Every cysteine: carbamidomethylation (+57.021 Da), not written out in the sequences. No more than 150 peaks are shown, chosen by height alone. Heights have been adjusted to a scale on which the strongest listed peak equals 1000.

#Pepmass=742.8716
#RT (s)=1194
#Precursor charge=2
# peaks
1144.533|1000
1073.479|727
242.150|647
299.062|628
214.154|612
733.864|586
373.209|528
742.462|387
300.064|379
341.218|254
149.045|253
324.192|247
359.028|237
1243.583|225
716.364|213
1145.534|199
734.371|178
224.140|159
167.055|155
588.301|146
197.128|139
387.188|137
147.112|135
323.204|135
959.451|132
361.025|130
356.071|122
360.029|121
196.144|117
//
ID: QLVAGGGGEGAAGSPEK (confidence 0.99)
Modifications: none | Formula: C61H101N19O24 | Theoretical neutral mass: 1483.7267 Da | Intensity explained: 69% | Cleavages seen: 8 of 16 | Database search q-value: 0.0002 | From protein: Treacle ribosome biosis factor 1 (TCOF1, A0A8C0M5L2) | Taxon: Canis lupus | Residues the ladder does not order: Q1-L2, G7-E9, G10-A11, A12-S14, P15-E16
Assignments: y1 at 147.112, y3 at 373.209, y6 at 588.301, y8 at 716.364, y11 at 959.451, y13 at 1073.479, y14 at 1144.533, y15 at 1243.583, b2 at 242.150, b3 at 341.218, b2-H2O at 224.140, b3-H2O at 323.204, b3-NH3 at 324.192, a2 at 214.154, precursor-H2O^2 at 733.864, precursor-H2O^2+i at 734.371, y14+i at 1145.534

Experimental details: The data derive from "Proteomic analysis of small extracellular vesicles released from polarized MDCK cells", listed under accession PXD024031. The biological source of the sample is Canis lupus familiaris. The sample was digested using trypsin. The spectra were recorded on Q Exactive.